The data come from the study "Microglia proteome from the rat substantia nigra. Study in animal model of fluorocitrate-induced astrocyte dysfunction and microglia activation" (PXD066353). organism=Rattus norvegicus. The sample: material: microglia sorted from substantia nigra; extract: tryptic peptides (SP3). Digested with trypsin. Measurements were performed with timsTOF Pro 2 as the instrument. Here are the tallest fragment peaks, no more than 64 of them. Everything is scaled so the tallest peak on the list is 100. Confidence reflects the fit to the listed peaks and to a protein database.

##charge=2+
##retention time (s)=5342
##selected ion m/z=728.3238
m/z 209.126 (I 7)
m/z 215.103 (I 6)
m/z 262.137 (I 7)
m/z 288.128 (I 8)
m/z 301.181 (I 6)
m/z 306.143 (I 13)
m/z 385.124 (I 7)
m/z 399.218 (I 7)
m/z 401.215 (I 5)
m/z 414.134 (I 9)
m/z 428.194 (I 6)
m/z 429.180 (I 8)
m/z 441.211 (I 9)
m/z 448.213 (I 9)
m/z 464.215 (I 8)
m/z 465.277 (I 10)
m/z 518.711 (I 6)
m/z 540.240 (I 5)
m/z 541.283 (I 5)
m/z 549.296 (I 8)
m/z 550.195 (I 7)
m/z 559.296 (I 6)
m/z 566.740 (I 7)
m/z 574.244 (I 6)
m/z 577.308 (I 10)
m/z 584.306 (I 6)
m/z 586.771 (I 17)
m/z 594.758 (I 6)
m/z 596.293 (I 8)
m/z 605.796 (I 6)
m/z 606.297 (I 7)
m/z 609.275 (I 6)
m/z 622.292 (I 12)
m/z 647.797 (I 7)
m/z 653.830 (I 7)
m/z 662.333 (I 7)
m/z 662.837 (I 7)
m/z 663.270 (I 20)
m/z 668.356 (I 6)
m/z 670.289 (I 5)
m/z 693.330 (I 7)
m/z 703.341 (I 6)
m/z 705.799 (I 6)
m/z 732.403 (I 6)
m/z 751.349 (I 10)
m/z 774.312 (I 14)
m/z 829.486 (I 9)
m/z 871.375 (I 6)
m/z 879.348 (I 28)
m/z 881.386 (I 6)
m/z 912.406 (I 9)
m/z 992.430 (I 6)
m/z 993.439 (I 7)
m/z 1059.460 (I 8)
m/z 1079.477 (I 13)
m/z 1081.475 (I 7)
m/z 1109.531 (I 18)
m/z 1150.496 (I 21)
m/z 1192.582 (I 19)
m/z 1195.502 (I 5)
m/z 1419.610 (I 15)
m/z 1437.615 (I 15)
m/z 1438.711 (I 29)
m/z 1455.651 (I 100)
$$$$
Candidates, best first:
1. GTFASLSELHC[Trioxidation]DK	0.85
2. other	0.15
Molecular formula: C60H94N16O24S; Error: -1.2 ppm; Explained intensity: 25%; Bonds covered: 7 of 12; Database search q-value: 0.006; Precursor neutral mass: 1454.633 Da
Fragment matches: y2+ (262.137); b3+ (306.143); b5+ (464.215); y9++ (540.240); y4+ (550.195); b6-H2O+ (559.296); y10-H2O++ (566.740); b6+ (577.308); y5+ (663.270); y6-H2O+ (774.312); y7+ (879.348); y8+ (992.430); y8+ M+1 (993.439); y9+ (1079.477); y10+ (1150.496)